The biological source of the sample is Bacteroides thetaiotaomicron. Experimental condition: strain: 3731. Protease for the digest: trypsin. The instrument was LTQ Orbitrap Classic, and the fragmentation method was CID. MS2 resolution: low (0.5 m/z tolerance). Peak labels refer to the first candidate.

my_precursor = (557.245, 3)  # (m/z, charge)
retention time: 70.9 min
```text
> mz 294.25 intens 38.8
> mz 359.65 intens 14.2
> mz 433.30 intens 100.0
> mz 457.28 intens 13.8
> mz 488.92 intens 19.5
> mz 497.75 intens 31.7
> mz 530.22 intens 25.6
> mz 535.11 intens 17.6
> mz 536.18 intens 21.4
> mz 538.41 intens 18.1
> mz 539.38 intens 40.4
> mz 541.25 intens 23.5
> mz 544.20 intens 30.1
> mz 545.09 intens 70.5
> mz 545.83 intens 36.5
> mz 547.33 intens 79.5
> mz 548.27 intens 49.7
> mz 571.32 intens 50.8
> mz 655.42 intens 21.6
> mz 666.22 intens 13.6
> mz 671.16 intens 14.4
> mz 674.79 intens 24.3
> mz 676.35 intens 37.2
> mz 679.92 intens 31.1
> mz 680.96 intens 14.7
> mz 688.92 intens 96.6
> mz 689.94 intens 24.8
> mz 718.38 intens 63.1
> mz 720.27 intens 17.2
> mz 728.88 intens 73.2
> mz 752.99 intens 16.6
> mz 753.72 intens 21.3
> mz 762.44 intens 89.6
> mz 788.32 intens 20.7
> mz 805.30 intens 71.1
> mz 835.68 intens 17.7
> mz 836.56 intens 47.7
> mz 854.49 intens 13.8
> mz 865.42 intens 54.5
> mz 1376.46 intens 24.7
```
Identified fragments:
294.25 → y2
457.28 → y3
571.32 → y4
718.38 → y5
359.65 → y5++
865.42 → y6
433.30 → y6++
497.75 → y7++
655.42 → y10++
728.88 → y11++
547.33 → b5
676.35 → b6
805.30 → b7
1376.46 → b11
688.92 → b11++
762.44 → b12++
488.92 → y7-H2O++
530.22 → b5-NH3
788.32 → b7-NH3
541.25 → b9-H2O++
679.92 → b11-H2O++
Sequences that fit: {"VNFGEEEFM[Oxidation]NYFK": "almost certain, 99%"}
Modified residues: oxidation on M9 | Elemental formula: C77H104N16O24S | Cleavages seen: 10 of 12 | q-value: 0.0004